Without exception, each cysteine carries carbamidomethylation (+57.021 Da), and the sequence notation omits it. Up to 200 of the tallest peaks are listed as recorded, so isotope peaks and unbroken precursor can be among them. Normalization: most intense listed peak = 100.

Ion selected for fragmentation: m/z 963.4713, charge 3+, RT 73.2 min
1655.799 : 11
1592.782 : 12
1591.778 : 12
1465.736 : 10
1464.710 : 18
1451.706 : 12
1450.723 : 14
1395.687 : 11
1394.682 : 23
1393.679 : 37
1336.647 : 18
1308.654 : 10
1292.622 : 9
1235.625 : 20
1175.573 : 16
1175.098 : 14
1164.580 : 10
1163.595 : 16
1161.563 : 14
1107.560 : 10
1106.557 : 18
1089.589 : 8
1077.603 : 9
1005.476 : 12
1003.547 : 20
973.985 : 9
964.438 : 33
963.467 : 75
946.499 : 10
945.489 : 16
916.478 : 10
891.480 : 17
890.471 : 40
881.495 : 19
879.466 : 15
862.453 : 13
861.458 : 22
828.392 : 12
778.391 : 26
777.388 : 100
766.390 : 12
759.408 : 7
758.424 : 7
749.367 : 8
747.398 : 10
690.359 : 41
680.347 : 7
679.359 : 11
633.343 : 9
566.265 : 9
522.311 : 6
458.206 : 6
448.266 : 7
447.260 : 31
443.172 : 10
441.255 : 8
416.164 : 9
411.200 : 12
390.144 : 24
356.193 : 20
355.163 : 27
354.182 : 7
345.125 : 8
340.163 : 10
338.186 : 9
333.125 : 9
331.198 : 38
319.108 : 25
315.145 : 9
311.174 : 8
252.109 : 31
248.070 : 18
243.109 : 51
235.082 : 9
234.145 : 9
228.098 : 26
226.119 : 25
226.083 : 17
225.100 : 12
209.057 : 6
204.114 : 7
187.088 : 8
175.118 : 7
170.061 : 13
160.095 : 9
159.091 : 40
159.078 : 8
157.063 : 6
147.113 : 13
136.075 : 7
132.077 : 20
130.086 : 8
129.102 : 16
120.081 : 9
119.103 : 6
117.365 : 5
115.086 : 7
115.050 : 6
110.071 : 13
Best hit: NHNSLLSLPQEPYSFSEPAQQAM[Oxidation]RK
Confidence in the match: 90%
Modified residues: oxidation on M23
Elemental formula: C125H194N36O41S
Explained intensity: 33%
Cleavages seen: 11 of 24
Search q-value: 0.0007
Species: Homo sapiens
Precursor neutral mass: 2887.392 Da
Order not fixed by the main ion series: N1-H2, N3-L5, P9-E11, P12-S14, S16-E17, P18-A19, Q20-R24
Ion assignments: 147.11 y1; 777.39 y6; 945.49 y8; 1161.56 y10; 1308.65 y11; 1655.80 y14; 828.39 y14++; 1005.48 y17++; 252.11 b2; 566.27 b5; 679.36 b6; 766.39 b7; 879.47 b8; 129.10 y1-H2O; 130.09 y1-NH3; 881.50 y8-CH4SO; 1591.78 y14-CH4SO; 235.08 b2-NH3; 749.37 b7-NH3; 861.46 b8-H2O; 1175.57 b21-H2O++; 963.47 p+++; 110.07 H immonium; 120.08 F immonium; 136.08 Y immonium; 778.39 y6 13C; 946.50 y8 13C; 1592.78 y14-CH4SO 13C

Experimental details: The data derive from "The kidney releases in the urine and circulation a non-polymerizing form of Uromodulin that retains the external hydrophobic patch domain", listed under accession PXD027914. Source organism: Homo sapiens. Experimental condition: material: urine; method: Orbitrap Exploris 480, FAIMS 3 compensation voltages, 180 min gradient. Digested with trypsin. For these spectra the fragmentation method was HCD.